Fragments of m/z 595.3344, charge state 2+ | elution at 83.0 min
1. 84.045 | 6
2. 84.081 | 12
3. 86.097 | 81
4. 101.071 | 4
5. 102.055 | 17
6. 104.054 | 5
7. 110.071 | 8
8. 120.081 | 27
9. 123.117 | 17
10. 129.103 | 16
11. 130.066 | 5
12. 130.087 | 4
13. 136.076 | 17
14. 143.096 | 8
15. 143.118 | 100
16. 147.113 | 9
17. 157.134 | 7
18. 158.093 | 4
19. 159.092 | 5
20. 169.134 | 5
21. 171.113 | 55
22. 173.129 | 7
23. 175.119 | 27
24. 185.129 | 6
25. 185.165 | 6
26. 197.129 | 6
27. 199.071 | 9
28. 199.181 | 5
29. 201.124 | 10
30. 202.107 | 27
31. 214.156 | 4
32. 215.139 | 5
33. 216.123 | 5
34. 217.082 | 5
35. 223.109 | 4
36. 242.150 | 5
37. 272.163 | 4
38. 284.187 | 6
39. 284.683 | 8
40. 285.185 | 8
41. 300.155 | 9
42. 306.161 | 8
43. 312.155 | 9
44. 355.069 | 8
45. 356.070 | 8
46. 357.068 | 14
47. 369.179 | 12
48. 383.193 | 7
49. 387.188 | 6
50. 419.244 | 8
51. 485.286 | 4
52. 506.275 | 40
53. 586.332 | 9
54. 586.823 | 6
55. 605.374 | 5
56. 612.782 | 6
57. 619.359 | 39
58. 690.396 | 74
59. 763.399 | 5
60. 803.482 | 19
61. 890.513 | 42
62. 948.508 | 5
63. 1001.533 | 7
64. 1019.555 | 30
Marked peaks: 175.119 [y1 +R]; 306.161 [y2 +M]; 419.244 [y3 +I]; 506.275 [y4 +S]; 619.359 [y5 +L]; 690.396 [y6 +A]; 803.482 [y7 +L]; 890.513 [y8 +S]; 1019.555 [y9 +E]; 171.113 [b2 +GI]; 300.155 [b3 +E]; 387.188 [b4 +S]; 158.093 [y1-17]; 369.179 [b4-18]; 143.118 [a2]; 272.163 [a3]; 586.332 [precursor-18(2+)]; 586.823 [precursor-17(2+)]; 157.134 [internal LA-28]; 173.129 [internal SL-28]; 185.129 [internal LA]; 199.071 [internal ES-18]; 201.124 [internal SL]; 217.082 [internal ES]; 84.045 [immonium E-18]; 86.097 [immonium L/I]; 102.055 [immonium E]; 104.054 [immonium M]
ID: GIESLALSIMR (0.99)
Chemical formula: C51H92N14O16S
Precursor mass error: +0.5 ppm
Share of listed intensity explained: 68%
Bonds covered: 9 of 10
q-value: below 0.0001
Observed mass: 1188.654 Da
Residues the ladder does not order: G1-I2

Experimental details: Cleavage enzyme: trypsin. Setup: Q Exactive HF-X, HCD.